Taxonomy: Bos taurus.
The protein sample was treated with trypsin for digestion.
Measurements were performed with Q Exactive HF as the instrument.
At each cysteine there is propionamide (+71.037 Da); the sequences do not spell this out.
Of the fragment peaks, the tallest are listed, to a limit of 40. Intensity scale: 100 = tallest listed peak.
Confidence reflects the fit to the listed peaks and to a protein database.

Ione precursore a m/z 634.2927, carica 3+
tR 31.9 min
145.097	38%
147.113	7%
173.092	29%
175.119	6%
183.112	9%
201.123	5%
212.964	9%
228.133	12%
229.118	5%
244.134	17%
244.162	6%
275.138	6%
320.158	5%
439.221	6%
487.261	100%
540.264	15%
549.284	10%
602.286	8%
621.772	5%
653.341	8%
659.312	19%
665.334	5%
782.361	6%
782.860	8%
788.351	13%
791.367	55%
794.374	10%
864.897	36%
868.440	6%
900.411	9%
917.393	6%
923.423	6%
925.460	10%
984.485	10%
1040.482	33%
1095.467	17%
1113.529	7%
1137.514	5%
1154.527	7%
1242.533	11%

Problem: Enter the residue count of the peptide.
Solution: Residues: 19.

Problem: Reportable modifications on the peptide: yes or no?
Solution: No, none to report.

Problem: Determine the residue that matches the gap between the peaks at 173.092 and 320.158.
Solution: The distance between the peaks is 147.066, which fits the residue mass of phenylalanine (F), 147.068.

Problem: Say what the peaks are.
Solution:
a_2: 145.10
b_2: 173.09
y_1: 175.12
y_5^2: 244.13
b_3: 320.16
y_5: 487.26
y_6: 602.29
b_6-NH3: 653.34
y_7: 659.31
y_16-H2O^2: 782.36
y_16-H2O^2 13C: 782.86
y_8: 788.35
y_16^2: 791.37
y_17^2: 864.90
y_18^2: 900.41
y_9: 917.39
b_10: 984.49
b_11: 1113.53

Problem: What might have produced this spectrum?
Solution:
1. TAFPRPGGAEEEGDPSGAR (confidence 0.90)
Probable co-eluting peptide: LNDGSQITYEK/2 at m/z 634.31, with y_1 147.11, b_2 228.13, y_3 439.22, y_4 540.26, y_7 868.44, y_8 925.46, y_9 1040.48, y_10 1154.53